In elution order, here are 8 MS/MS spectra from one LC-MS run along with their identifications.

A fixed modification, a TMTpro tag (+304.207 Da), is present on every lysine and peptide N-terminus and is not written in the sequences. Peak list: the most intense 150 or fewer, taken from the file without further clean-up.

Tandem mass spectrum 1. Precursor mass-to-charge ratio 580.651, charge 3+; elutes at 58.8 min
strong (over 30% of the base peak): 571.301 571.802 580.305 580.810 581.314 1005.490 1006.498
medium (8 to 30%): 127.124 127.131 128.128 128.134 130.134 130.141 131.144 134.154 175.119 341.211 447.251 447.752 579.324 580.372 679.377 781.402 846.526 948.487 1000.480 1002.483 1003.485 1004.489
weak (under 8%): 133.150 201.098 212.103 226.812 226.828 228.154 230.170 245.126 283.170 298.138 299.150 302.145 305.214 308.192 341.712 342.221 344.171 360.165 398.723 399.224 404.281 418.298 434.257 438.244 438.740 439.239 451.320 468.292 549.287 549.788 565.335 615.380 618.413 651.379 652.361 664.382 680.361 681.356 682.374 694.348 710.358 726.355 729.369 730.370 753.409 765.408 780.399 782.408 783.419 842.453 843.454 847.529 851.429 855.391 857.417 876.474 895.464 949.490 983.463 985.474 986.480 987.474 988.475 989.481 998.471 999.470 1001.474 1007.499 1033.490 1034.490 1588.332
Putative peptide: LM(ox)NLPAPNPEAPR
Match probability: 0.90
Other possibilities: -
Intensity explained: 23%
Precursor neutral mass: 1738.931 Da
Residues the ladder does not order: P7-P12
Peak annotations: 127.124 [reporter] | 127.131 [reporter] | 128.128 [reporter] | 128.134 [reporter] | 130.134 [reporter] | 130.141 [reporter] | 131.144 [reporter] | 133.150 [reporter] | 134.154 [reporter] | 175.119 [y1] | 305.214 [intact tag] | 418.298 [b1] | 565.335 [b2] | 615.380 [b3-CH4SO] | 651.379 [a3] | 679.377 [b3] | 780.399 [y7] | 851.429 [y8] | 948.487 [y9] | 949.490 [y9 isotope]
Probable co-eluting peptide: YDFIGSR (2+), giving 579.324 [y5] | 694.348 [y6] | 730.370 [b3] | 843.454 [b4]

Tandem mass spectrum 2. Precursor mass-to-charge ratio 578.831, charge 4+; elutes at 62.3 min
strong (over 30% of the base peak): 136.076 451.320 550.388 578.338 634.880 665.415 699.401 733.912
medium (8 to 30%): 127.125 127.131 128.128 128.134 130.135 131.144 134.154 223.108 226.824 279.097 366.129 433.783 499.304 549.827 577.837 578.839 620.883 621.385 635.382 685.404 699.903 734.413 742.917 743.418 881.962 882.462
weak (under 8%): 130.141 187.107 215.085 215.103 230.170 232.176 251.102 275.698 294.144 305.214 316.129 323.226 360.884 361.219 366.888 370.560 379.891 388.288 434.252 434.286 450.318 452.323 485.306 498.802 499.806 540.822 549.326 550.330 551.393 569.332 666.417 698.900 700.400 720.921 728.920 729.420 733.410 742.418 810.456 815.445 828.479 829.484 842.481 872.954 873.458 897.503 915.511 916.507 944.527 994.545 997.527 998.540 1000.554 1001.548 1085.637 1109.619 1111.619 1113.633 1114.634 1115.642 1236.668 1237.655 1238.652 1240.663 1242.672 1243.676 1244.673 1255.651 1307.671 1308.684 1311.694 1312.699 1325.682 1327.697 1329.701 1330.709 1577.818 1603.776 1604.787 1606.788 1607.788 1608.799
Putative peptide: EKMTGLESYDVK
Match probability: 0.99
Other possibilities: -
Intensity explained: 71%
Precursor neutral mass: 2311.295 Da
Residues the ladder does not order: G5-L6
Peak annotations: 127.125 [reporter] | 127.131 [reporter] | 128.128 [reporter] | 128.134 [reporter] | 130.135 [reporter] | 130.141 [reporter] | 131.144 [reporter] | 134.154 [reporter] | 136.076 [Imm-Y] | 187.107 [int DV-CO] | 215.103 [int DV] | 223.108 [int SY-CO] | 251.102 [int SY] | 275.698 [y2++] | 279.097 [int YD] | 305.214 [intact tag] | 366.129 [int SYD] | 433.783 [b2++] | 434.252 [b1] | 434.286 [b2++ isotope] | 451.320 [y1] | 452.323 [y1 isotope] | 499.304 [b3++] | 499.806 [b3++ isotope] | 540.822 [b4-H2O++] | 549.827 [b4++] | 550.330 [b4++ isotope] | 550.388 [y2] | 551.393 [y2 isotope] | 569.332 [b5-H2O++] | 634.880 [b6++] | 635.382 [b6++ isotope] | 665.415 [y3] | 666.417 [y3 isotope] | 699.401 [b7++] | 699.903 [b7++ isotope] | 700.400 [b7++ 2nd isotope] | 733.912 [b8-H2O++] | 734.413 [b8-H2O++ isotope] | 742.917 [b8++] | 743.418 [b8++ isotope] | 815.445 [b9-H2O++] | 828.479 [y4] | 829.484 [y4 isotope] | 872.954 [b10-H2O++] | 873.458 [b10-H2O++ isotope] | 881.962 [b10++] | 882.462 [b10++ isotope] | 897.503 [y5-H2O] | 915.511 [y5] | 916.507 [y5 isotope]

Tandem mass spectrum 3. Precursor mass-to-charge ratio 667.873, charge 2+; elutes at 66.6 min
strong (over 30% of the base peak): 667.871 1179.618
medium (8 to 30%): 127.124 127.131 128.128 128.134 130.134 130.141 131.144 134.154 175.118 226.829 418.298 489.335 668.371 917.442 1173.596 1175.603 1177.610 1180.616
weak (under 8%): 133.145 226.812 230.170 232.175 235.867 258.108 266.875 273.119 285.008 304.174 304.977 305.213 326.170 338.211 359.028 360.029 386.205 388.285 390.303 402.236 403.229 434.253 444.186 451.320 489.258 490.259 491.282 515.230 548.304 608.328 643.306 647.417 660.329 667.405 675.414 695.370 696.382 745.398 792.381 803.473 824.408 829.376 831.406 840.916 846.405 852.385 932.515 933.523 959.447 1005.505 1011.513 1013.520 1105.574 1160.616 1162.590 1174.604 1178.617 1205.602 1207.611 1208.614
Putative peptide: IAWQEIDR
Match probability: 0.99
Other possibilities: -
Intensity explained: 59%
Precursor neutral mass: 1333.731 Da
Residues the ladder does not order: I6-D7
Peak annotations: 127.124 [reporter] | 127.131 [reporter] | 128.128 [reporter] | 128.134 [reporter] | 130.134 [reporter] | 130.141 [reporter] | 131.144 [reporter] | 133.145 [reporter] | 134.154 [reporter] | 175.118 [y1] | 273.119 [y2-NH3] | 305.213 [intact tag] | 386.205 [y3-NH3] | 390.303 [a1] | 403.229 [y3] | 418.298 [b1] | 444.186 [int WQE] | 489.335 [b2] | 643.306 [y5-NH3] | 647.417 [a3] | 660.329 [y5] | 667.871 [precursor++] | 668.371 [precursor++ isotope] | 675.414 [b3] | 803.473 [b4] | 829.376 [y6-NH3] | 846.405 [y6] | 917.442 [y7] | 932.515 [b5] | 933.523 [b5 isotope] | 1160.616 [b7]

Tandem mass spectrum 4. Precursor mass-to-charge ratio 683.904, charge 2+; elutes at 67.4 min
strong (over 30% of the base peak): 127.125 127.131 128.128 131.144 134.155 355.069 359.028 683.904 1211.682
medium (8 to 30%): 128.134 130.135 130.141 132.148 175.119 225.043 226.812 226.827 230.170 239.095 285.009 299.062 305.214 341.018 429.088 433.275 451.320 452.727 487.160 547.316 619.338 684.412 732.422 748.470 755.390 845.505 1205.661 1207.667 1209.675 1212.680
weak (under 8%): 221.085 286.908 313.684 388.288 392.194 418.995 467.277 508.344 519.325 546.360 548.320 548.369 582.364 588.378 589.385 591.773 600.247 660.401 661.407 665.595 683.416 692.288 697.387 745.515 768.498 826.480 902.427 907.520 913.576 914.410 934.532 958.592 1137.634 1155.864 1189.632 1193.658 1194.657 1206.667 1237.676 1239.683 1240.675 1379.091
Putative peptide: QADLILYAR
Match probability: 0.90
Other possibilities: -
Intensity explained: 44%
Precursor neutral mass: 1365.793 Da
Residues the ladder does not order: A2-D3, Y7-A8
Peak annotations: 127.125 [reporter] | 127.131 [reporter] | 128.128 [reporter] | 128.134 [reporter] | 130.135 [reporter] | 130.141 [reporter] | 131.144 [reporter] | 132.148 [reporter] | 134.155 [reporter] | 175.119 [y1] | 305.214 [intact tag] | 392.194 [y3-NH3] | 433.275 [b1] | 619.338 [b3] | 683.904 [precursor++] | 684.412 [precursor++ isotope] | 732.422 [b4] | 748.470 [y6] | 845.505 [b5] | 934.532 [y8] | 958.592 [b6]

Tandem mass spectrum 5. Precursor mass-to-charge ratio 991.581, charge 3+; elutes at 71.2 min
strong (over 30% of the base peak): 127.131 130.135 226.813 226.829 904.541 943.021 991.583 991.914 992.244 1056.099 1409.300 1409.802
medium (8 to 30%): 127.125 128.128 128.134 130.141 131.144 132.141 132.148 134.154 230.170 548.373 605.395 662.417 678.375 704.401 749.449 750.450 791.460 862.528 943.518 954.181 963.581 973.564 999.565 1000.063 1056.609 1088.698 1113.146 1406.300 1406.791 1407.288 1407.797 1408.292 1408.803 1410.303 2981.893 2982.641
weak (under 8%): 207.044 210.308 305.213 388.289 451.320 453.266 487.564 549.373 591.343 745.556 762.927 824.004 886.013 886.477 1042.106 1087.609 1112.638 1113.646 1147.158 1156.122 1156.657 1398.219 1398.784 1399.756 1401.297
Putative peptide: RQDLVYEKEDLLISGPGK
Match probability: 0.90
Other possibilities: -
Intensity explained: 58%
Precursor neutral mass: 2971.721 Da
Residues the ladder does not order: R1-D3, L4-D10, P16-G17
Peak annotations: 127.125 [reporter] | 127.131 [reporter] | 128.128 [reporter] | 128.134 [reporter] | 130.135 [reporter] | 130.141 [reporter] | 131.144 [reporter] | 132.141 [reporter] | 132.148 [reporter] | 134.154 [reporter] | 305.213 [intact tag] | 451.320 [y1] | 605.395 [y3] | 662.417 [y4] | 704.401 [b3] | 749.449 [y5] | 750.450 [y5 isotope] | 862.528 [y6] | 943.021 [b10++] | 943.518 [b10++ isotope] | 991.583 [precursor+++] | 991.914 [precursor+++ isotope] | 992.244 [precursor+++ 2nd isotope] | 999.565 [b11++] | 1000.063 [b11++ isotope] | 1056.099 [b12++] | 1056.609 [b12++ isotope] | 1088.698 [y8] | 1112.638 [b13++] | 1113.146 [b13++ isotope] | 1113.646 [b13++ 2nd isotope] | 1147.158 [b14-H2O++]

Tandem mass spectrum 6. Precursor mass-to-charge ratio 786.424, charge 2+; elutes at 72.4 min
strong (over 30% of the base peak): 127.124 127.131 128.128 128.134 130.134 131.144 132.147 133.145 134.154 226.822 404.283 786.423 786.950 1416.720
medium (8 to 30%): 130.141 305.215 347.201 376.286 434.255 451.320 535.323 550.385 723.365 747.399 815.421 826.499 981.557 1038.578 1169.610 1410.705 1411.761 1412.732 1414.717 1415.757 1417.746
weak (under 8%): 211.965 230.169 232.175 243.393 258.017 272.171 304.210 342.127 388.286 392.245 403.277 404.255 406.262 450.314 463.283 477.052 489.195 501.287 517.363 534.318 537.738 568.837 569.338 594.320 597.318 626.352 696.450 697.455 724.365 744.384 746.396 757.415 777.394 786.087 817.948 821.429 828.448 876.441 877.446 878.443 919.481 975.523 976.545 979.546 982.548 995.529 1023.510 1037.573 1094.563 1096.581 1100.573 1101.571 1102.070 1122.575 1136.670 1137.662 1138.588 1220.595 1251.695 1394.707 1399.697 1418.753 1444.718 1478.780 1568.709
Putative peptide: EYFAPLAEATR
Match probability: 0.90
Other possibilities: -
Intensity explained: 47%
Precursor neutral mass: 1570.833 Da
Residues the ladder does not order: P5-E8, A9-R11
Peak annotations: 127.124 [reporter] | 127.131 [reporter] | 128.128 [reporter] | 128.134 [reporter] | 130.134 [reporter] | 130.141 [reporter] | 131.144 [reporter] | 132.147 [reporter] | 133.145 [reporter] | 134.154 [reporter] | 305.215 [intact tag] | 347.201 [y3] | 406.262 [a1] | 434.255 [b1] | 597.318 [b2] | 744.384 [b3] | 757.415 [y7] | 786.423 [precursor++] | 815.421 [b4] | 828.448 [y8] | 975.523 [y9] | 1138.588 [y10]
Probable co-eluting peptide: VMPDEFVK (2+), giving 451.320 [y1] | 535.323 [b2] | 550.385 [y2] | 697.455 [y3] | 747.399 [b4] | 826.499 [y4] | 876.441 [b5] | 1023.510 [b6] | 1038.578 [y6] | 1122.575 [b7] | 1169.610 [y7]

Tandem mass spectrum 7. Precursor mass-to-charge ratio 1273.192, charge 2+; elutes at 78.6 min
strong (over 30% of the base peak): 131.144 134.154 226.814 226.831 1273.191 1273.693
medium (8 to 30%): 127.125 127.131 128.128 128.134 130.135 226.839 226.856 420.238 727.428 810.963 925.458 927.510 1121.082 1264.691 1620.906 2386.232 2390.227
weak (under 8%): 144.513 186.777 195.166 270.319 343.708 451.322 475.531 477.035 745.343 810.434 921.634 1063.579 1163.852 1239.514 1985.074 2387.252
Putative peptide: DFGSVDNFKAEFEK
Match probability: 0.90
Other possibilities: -
Intensity explained: 58%
Precursor neutral mass: 2544.369 Da
Residues the ladder does not order: F2-V5, N7-K9, A10-E11, F12-E13
Peak annotations: 127.125 [reporter] | 127.131 [reporter] | 128.128 [reporter] | 128.134 [reporter] | 130.135 [reporter] | 131.144 [reporter] | 134.154 [reporter] | 420.238 [b1] | 451.322 [y1] | 727.428 [y3] | 810.434 [b5] | 810.963 [y8++] | 925.458 [b6] | 927.510 [y5] | 1063.579 [y13++] | 1264.691 [precursor-NH3++] | 1273.191 [precursor++] | 1273.693 [precursor++ isotope] | 1620.906 [y8]

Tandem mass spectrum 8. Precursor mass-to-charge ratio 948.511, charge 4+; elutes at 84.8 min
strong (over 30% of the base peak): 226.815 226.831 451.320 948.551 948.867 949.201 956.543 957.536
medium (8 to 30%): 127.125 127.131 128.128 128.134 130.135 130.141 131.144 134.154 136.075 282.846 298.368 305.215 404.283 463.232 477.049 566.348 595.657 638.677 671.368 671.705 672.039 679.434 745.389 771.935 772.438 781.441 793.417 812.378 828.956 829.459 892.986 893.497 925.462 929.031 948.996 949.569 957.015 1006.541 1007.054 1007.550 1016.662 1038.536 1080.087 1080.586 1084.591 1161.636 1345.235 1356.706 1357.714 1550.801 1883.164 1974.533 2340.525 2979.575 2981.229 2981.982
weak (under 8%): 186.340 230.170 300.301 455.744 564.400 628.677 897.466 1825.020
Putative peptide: LDTFEAEKNQQVFYIGTNQPEVLTEIR
Match probability: 0.90
Other possibilities: -
Intensity explained: 31%
Precursor neutral mass: 3790.015 Da
Residues the ladder does not order: L1-F4, E5-K8, Y14-I15, G16-N18, P20-R27
Peak annotations: 127.125 [reporter] | 127.131 [reporter] | 128.128 [reporter] | 128.134 [reporter] | 130.135 [reporter] | 130.141 [reporter] | 131.144 [reporter] | 134.154 [reporter] | 136.075 [Imm-Y] | 305.215 [intact tag] | 771.935 [b8++] | 772.438 [b8++ isotope] | 781.441 [b4] | 828.956 [b9++] | 829.459 [b9++ isotope] | 892.986 [b10++] | 956.543 [y8] | 957.015 [b11++] | 1006.541 [b12++] | 1080.087 [b13++] | 1080.586 [b13++ isotope] | 1084.591 [y9] | 1356.706 [y12] | 1357.714 [y12 isotope]

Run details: The sample was digested using trypsin. Acquisition instrument: Orbitrap Fusion Lumos.